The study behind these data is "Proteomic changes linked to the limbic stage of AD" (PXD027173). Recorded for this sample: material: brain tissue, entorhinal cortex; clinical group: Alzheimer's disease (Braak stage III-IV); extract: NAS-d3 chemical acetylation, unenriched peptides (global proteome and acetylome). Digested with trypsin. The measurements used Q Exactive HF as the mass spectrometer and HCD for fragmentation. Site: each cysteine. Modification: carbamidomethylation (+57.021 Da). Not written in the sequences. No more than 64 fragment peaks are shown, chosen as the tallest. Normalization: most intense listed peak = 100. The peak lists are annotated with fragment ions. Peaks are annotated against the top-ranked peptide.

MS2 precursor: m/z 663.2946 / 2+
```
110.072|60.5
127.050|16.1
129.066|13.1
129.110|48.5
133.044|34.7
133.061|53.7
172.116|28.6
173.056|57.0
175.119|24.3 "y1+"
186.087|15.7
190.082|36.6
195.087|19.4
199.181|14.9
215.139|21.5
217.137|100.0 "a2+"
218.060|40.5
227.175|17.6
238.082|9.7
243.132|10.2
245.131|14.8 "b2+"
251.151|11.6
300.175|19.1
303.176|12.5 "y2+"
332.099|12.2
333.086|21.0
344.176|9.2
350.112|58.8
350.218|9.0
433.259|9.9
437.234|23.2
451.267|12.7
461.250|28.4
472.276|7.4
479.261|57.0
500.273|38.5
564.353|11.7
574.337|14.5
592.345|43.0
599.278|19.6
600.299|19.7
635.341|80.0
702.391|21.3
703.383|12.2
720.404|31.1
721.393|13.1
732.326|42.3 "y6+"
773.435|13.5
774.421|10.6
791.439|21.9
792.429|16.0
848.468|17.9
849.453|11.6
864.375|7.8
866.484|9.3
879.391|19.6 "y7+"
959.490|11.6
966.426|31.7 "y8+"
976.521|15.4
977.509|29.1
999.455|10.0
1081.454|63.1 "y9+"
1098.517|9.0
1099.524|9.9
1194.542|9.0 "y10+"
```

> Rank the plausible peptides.
MIDSFGNEEQR - very high

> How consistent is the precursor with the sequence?
Calculated m/z 663.2932 implies an error of +2.2 ppm.

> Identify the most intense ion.
That peak, m/z 217.137, is a2+: the first 2 residues (MI), charge 1+, minus CO.